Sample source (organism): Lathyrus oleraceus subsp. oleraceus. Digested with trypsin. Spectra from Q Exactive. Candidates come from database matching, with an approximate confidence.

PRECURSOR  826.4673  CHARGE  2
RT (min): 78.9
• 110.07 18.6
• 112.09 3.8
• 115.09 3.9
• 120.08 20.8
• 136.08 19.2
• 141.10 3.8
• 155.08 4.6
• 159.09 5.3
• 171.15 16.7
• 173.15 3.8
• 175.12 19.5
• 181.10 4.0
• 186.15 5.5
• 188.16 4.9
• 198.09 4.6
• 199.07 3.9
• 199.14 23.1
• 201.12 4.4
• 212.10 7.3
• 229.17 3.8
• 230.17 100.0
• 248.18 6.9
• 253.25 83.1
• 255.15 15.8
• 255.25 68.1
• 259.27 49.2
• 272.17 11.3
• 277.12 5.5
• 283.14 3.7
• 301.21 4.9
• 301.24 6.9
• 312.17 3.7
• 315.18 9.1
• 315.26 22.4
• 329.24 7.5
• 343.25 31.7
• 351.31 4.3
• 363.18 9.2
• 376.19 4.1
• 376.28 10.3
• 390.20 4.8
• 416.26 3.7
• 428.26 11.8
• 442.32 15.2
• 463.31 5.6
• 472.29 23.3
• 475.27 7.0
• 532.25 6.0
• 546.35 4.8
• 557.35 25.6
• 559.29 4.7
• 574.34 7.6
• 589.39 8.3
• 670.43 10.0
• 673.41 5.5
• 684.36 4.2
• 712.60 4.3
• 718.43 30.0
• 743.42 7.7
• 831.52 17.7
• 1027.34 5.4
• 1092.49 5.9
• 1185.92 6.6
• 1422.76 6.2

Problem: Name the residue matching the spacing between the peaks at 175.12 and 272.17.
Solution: Between the peaks lies a gap of 97.05, matching proline (P), for which the residue mass is 97.05.

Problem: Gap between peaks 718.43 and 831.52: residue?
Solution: The residue mass of leucine or isoleucine (L/I) is 113.08, which matches the gap of 113.09.

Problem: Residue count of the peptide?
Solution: A total of 12 residues.

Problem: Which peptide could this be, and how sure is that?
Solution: [TMT6plex]-IVFELYADVTPR (99%)

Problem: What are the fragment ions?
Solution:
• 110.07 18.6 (?)
• 112.09 3.8 (immonium R-NH3)
• 115.09 3.9 (?)
• 120.08 20.8 (immonium F)
• 136.08 19.2 (immonium Y)
• 141.10 3.8 (?)
• 155.08 4.6 (?)
• 159.09 5.3 (?)
• 171.15 16.7 (?)
• 173.15 3.8 (?)
• 175.12 19.5 (y1)
• 181.10 4.0 (?)
• 186.15 5.5 (?)
• 188.16 4.9 (?)
• 198.09 4.6 (?)
• 199.07 3.9 (?)
• 199.14 23.1 (?)
• 201.12 4.4 (?)
• 212.10 7.3 (?)
• 229.17 3.8 (?)
• 230.17 100.0 (intact tag)
• 248.18 6.9 (?)
• 253.25 83.1 (?)
• 255.15 15.8 (y2-NH3)
• 255.25 68.1 (?)
• 259.27 49.2 (?)
• 272.17 11.3 (y2)
• 277.12 5.5 (?)
• 283.14 3.7 (?)
• 301.21 4.9 (?)
• 301.24 6.9 (?)
• 312.17 3.7 (?)
• 315.18 9.1 (?)
• 315.26 22.4 (a1)
• 329.24 7.5 (?)
• 343.25 31.7 (b1)
• 351.31 4.3 (?)
• 363.18 9.2 (?)
• 376.19 4.1 (internal-VFE)
• 376.28 10.3 (?)
• 390.20 4.8 (internal-FEL)
• 416.26 3.7 (?)
• 428.26 11.8 (?)
• 442.32 15.2 (b2)
• 463.31 5.6 (?)
• 472.29 23.3 (y4)
• 475.27 7.0 (?)
• 532.25 6.0 (?)
• 546.35 4.8 (?)
• 557.35 25.6 (?)
• 559.29 4.7 (?)
• 574.34 7.6 (?)
• 589.39 8.3 (b3)
• 670.43 10.0 (?)
• 673.41 5.5 (?)
• 684.36 4.2 (?)
• 712.60 4.3 (?)
• 718.43 30.0 (b4)
• 743.42 7.7 (?)
• 831.52 17.7 (b5)
• 1027.34 5.4 (?)
• 1092.49 5.9 (?)
• 1185.92 6.6 (?)
• 1422.76 6.2 (?)

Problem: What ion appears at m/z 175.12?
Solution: Peak at m/z 175.12, assigned y1: the last residue (R), charge 1+.

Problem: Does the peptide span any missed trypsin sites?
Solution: There are none.